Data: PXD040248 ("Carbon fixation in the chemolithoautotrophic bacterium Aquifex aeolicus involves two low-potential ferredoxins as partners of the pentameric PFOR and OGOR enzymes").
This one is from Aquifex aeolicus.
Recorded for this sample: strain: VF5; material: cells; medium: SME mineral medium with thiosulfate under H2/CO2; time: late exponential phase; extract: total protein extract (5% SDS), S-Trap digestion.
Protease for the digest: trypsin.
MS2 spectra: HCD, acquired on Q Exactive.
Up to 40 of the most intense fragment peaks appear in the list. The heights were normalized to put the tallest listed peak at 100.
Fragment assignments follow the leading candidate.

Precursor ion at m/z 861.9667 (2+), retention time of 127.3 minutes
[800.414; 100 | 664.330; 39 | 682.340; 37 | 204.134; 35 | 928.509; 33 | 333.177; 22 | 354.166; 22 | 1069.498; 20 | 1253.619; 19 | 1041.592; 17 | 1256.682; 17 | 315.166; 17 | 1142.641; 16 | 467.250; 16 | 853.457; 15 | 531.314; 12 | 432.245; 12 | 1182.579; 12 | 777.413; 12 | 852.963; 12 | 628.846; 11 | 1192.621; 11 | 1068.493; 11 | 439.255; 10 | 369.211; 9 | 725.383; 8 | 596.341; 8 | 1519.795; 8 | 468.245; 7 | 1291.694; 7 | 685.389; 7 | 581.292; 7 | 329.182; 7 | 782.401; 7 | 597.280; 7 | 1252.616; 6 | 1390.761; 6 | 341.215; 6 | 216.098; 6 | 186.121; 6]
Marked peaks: 204.134 y2, 216.098 NT internal, 315.166 y3-H2O, 329.182 LNT internal, 333.177 y3, 354.166 b3, 432.245 y4, 439.255 a4, 467.250 b4, 468.245 PGDVV internal, 531.314 y5, 581.292 b5, 628.846 y12^2, 664.330 b6-H2O, 682.340 b6, 685.389 y13^2, 777.413 b7-H2O, 782.401 y8-H2O, 800.414 y8, 852.963 precursor-H2O^2, 853.457 precursor-NH3^2, 928.509 y9, 1041.592 y10, 1142.641 y11, 1192.621 b11, 1256.682 y12, 1291.694 b12, 1390.761 b13, 1519.795 b14
Ranked matches:
1. (pyro)-QELLNTLKPGDVVEGK 0.99
Modifications: cyclisation to pyroglutamate on the N-terminus
Theoretical neutral mass: 1721.9200 Da
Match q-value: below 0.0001
Organism: Aquifex aeolicus
Measured neutral mass: 1721.919 Da